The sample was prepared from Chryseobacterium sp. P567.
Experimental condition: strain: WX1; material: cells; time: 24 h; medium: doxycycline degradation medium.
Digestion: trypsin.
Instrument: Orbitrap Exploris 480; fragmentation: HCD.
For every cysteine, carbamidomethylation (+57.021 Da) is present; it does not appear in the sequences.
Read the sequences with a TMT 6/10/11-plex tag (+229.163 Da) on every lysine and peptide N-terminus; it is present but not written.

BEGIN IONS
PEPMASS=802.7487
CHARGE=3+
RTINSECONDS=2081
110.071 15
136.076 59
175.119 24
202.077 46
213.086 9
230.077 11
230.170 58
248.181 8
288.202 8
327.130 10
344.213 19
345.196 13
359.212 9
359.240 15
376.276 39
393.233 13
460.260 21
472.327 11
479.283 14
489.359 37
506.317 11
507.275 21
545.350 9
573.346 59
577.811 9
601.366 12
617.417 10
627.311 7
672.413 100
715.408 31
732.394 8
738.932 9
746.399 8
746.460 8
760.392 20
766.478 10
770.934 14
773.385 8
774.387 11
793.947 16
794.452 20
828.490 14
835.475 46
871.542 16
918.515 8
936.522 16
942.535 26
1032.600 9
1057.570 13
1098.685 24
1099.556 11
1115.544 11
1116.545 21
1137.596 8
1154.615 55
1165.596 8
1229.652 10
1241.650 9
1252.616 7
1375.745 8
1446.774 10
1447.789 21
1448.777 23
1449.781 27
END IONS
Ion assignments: {"175.12": "y1 +R", "288.20": "y2 +I", "359.24": "y3 +A", "472.33": "y4 +L", "601.37": "y5 +E", "715.41": "y6 +N", "828.49": "y7 +L", "942.54": "y8 +N", "1057.57": "y9 +D", "1154.62": "y10 +P", "577.81": "y10²⁺", "1241.65": "y11 +S", "359.21": "b1 +E", "460.26": "b2 +T", "573.35": "b3 +I", "672.41": "b4 +V", "835.48": "b5 +Y", "936.52": "b6 +T", "1165.60": "b8 +NN(deam)", "1252.62": "b9 +S", "1137.60": "y10-NH3", "918.52": "b6-H2O", "545.35": "a3", "213.09": "int PD", "230.08": "int NN(deam)", "327.13": "int PDN", "136.08": "Imm-Y", "230.17": "cleaved tag"}
Best hit: ETIVYTNN(deam)SPDNLNELAIR, probability 65% / ETIVYTN(deam)NSPDNLNELAIR, probability 35%
Protein: M1 family peptidase (EU348_19955, A0A411DSI4)
Location: 71-89